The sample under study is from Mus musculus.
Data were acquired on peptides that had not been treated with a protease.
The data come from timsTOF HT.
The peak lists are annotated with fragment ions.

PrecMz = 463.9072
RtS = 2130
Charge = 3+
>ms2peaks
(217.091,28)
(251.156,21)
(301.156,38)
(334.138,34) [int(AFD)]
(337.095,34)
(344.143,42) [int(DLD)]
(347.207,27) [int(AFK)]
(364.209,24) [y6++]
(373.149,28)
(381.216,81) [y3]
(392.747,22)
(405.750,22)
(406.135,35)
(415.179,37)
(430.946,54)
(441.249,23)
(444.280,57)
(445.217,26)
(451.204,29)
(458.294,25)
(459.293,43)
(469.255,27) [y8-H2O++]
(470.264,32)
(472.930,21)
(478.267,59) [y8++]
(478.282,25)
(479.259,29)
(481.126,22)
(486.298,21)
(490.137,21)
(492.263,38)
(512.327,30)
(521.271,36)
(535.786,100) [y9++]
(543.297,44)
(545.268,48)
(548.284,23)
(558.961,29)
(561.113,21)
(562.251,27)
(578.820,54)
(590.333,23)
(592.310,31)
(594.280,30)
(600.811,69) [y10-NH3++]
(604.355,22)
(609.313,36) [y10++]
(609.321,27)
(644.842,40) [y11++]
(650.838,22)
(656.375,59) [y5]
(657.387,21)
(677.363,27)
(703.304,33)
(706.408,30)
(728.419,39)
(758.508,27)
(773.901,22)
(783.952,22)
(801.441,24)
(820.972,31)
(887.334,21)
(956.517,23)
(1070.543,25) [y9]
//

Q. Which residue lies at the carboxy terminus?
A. S (serine).

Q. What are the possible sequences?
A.
#1 TAFDLDAFKKFS	almost certain, 99%